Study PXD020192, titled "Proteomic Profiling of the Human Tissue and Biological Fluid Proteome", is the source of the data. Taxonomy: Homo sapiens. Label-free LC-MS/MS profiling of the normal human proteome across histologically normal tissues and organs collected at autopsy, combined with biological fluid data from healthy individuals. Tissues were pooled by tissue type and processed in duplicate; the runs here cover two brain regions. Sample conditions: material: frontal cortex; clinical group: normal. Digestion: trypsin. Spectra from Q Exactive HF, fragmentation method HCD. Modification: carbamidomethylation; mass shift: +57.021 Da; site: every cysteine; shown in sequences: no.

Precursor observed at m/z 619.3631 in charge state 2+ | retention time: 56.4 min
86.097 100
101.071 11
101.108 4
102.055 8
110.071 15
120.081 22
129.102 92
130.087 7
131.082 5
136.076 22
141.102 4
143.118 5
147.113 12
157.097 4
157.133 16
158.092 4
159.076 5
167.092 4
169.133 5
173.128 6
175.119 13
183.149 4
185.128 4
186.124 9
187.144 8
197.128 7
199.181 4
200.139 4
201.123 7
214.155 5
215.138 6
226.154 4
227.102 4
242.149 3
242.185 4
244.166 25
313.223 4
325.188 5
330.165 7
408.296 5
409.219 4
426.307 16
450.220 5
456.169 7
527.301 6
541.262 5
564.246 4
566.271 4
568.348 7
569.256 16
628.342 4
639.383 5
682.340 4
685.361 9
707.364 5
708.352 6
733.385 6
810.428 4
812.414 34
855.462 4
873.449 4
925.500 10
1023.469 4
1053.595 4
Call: AIKLPDDQIPK - 99%
Modifications: none; Monoisotopic mass: 1236.7078 Da; Matched intensity: 56%; Cleavages seen: 5 of 10; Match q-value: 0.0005; Precursor neutral mass: 1236.712 Da; Residues whose order the peaks leave open: A1-I2, P5-I9
Assignments: immonium L/I at 86.097, y1-H2O at 129.102, y7 at 812.414, y2 at 244.166, a2 at 157.133, int(PDDQI) at 569.256, b4 at 426.307, y1 at 147.113, immonium Q at 101.071, y8 at 925.500, y1-NH3 at 130.087, y9^2 at 527.301, b4-H2O at 408.296, b2 at 185.128, b3 at 313.223, y2-H2O at 226.154, immonium K at 101.108, y9 at 1053.595